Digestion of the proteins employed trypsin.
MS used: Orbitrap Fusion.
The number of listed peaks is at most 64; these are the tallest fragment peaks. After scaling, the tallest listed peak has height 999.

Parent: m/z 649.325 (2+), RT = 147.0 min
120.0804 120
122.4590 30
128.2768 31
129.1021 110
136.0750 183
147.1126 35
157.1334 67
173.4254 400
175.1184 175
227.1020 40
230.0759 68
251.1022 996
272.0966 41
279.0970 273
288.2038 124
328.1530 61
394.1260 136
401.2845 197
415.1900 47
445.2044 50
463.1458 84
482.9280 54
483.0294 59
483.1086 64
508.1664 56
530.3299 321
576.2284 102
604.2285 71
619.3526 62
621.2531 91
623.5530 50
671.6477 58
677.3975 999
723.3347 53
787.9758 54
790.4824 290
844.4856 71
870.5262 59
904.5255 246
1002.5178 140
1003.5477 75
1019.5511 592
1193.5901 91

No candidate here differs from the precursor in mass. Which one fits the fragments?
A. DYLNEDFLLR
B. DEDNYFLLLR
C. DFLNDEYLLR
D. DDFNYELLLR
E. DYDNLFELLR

Option E: DYDNLFELLR.

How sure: 0.99
Fragment assignments:
- y1, 175.1184
- y2, 288.2038
- y3, 401.2845
- y4, 530.3299
- y5, 677.3975
- y6, 790.4824
- y7, 904.5255
- y8, 1019.5511
- b2, 279.0970
- b3, 394.1260
- b4, 508.1664
- b5, 621.2531
- y8-NH3, 1002.5178
- b5-NH3, 604.2285
- a2, 251.1022
- DN internal, 230.0759
- immonium F, 120.0804
- immonium Y, 136.0750